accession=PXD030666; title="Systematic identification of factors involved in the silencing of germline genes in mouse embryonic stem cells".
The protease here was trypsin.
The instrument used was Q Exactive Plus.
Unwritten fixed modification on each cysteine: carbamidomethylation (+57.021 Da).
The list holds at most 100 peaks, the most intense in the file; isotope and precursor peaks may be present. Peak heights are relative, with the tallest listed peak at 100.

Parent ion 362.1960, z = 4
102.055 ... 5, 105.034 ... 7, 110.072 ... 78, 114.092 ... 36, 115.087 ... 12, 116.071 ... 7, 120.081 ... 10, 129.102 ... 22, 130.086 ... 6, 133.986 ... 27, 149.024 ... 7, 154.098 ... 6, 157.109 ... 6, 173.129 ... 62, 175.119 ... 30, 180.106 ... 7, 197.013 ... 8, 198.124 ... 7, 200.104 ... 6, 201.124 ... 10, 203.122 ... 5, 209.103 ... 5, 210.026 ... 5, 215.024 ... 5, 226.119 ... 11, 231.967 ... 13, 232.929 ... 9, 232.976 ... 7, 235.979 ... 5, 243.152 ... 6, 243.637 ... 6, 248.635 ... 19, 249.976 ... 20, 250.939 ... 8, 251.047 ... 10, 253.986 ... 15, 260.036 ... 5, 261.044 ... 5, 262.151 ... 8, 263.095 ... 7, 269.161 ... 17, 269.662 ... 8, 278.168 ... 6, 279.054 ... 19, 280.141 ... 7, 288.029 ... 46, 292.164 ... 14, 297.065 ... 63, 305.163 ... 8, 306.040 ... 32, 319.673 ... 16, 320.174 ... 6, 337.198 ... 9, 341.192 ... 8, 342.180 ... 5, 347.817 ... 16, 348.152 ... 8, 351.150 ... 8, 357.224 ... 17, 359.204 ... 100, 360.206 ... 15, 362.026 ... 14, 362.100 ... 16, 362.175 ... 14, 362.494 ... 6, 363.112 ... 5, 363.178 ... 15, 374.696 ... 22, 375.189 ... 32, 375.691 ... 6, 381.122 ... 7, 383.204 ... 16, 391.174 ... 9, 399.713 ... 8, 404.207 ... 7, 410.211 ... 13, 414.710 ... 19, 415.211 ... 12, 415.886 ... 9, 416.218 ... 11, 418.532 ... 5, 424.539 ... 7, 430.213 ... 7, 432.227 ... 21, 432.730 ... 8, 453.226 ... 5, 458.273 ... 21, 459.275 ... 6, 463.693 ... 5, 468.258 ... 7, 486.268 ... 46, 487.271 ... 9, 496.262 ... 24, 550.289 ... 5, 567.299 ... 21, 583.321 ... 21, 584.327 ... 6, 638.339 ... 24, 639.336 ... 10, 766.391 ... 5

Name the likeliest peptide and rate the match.
SIREPPQAAHPSR (99%)

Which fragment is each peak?
102.06 imm(E), 110.07 imm(H), 157.11 y(1)-H2O+, 173.13 a(2)+, 175.12 y(1)+, 180.11 y(3)++, 198.12 int PQ-CO, 200.10 int QA, 201.12 b(2)+, 209.10 int AH, 226.12 int PQ, 243.64 b(4)++, 248.64 y(4)++, 262.15 y(2)+, 280.14 int AAH, 292.16 b(5)++, 319.67 y(6)++, 320.17 y(6)++ 13C, 341.19 y(3)-H2O+, 342.18 y(3)-NH3+, 357.22 b(3)+, 359.20 y(3)+, 360.21 y(3)+ 13C, 374.70 y(7)-H2O++, 375.19 y(7)-NH3++, 375.69 y(7)-NH3++ 13C, 383.20 int REP, 415.89 y(11)+++, 416.22 y(11)+++ 13C, 432.23 y(8)++, 432.73 y(8)++ 13C, 458.27 a(4)+, 459.28 a(4)+ 13C, 468.26 b(4)-H2O+, 486.27 b(4)+, 487.27 b(4)+ 13C, 496.26 y(4)+, 567.30 y(5)+, 583.32 b(5)+, 584.33 b(5)+ 13C, 638.34 y(6)+, 639.34 y(6)+ 13C, 766.39 y(7)+

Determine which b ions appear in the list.
b2, b3, b4 and b5.

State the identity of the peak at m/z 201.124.
Peak at m/z 201.124, assigned b(2)+: the first 2 residues (SI), charge 1+.

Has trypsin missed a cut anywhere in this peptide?
The enzyme failed to cut after R3, giving a count of 1.